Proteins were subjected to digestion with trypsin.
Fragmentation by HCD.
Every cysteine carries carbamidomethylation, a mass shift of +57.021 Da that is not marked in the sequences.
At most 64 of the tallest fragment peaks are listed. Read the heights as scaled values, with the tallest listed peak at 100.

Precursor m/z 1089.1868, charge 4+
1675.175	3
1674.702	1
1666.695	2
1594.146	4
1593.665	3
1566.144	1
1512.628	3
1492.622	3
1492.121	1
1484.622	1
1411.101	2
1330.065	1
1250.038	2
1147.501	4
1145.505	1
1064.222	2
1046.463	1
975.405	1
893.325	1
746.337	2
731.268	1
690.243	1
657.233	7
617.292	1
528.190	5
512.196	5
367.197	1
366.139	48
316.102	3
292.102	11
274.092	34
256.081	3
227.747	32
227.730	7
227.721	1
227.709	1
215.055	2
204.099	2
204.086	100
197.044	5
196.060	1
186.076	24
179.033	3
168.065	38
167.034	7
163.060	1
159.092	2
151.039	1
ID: LDWLGN(HexNAc5Hex5Fuc1NeuAc1)CSGLNDESYGYK [90%]
Mods: an N-glycan of composition HexNAc5Hex5Fuc1NeuAc1 on N6
Chemical formula: C178H273N29O94S
Mass error: -0.3 ppm
Bond coverage: 5 of 17
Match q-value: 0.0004
Precursor neutral mass: 4352.718 Da
Residues the ladder does not order: L1-S8, G9-L10, N11-D12, S14-Y15, G16-K18
Peak labels:
159.09	imm W
168.07	oxonium HexNAc-2H2O
186.08	oxonium HexNAc-H2O
204.09	oxonium HexNAc
274.09	oxonium NeuAc-H2O
292.10	oxonium NeuAc
366.14	oxonium HexHexNAc
367.20	y3
512.20	oxonium HexHexNAcFuc
528.19	oxonium Hex2HexNAc
617.29	y5
657.23	oxonium HexHexNAcNeuAc
746.34	y6
975.41	y8
1145.51	y10
1147.50	Y1++
1330.07	Y3++
1411.10	Y4++
1492.12	Y5++
1492.62	Y5++ 13C